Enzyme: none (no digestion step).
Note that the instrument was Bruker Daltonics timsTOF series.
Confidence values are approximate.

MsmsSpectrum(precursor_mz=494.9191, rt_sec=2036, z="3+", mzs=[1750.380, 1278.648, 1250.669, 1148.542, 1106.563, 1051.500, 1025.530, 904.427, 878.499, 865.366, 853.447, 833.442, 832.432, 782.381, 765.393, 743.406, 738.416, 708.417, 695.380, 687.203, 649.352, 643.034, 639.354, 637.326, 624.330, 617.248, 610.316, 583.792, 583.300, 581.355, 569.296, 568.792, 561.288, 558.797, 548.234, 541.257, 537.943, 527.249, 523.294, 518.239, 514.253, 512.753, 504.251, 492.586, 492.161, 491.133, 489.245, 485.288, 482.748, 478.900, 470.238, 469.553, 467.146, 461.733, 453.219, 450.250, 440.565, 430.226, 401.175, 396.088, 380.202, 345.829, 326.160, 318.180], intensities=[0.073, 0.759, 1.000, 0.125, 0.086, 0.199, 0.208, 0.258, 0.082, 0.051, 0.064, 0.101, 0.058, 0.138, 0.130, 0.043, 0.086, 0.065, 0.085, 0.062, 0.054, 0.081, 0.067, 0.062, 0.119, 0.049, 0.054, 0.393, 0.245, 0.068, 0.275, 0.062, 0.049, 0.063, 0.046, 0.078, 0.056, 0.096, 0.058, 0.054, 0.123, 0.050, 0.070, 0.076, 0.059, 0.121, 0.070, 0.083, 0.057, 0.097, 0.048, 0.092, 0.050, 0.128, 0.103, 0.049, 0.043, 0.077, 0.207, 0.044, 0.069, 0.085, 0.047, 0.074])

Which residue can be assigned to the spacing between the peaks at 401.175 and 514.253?
The residue matching the gap of 113.078 is leucine or isoleucine (L/I), residue mass 113.084.

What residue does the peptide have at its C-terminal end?
It is tryptophan (W).

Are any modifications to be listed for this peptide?
None.

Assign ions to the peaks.
m/z 318.180: y2
m/z 326.160: b5²⁺
m/z 401.175: b3
m/z 489.245: precursor-NH3³⁺
m/z 514.253: b4
m/z 518.239: b8-NH3²⁺
m/z 583.300: b9²⁺
m/z 765.393: b6
m/z 832.432: y6
m/z 904.427: b7-NH3
m/z 1148.542: b9-NH3
m/z 1250.669: a10
m/z 1278.648: b10

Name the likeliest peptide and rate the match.
#1 REDLHNRMLLW | 99%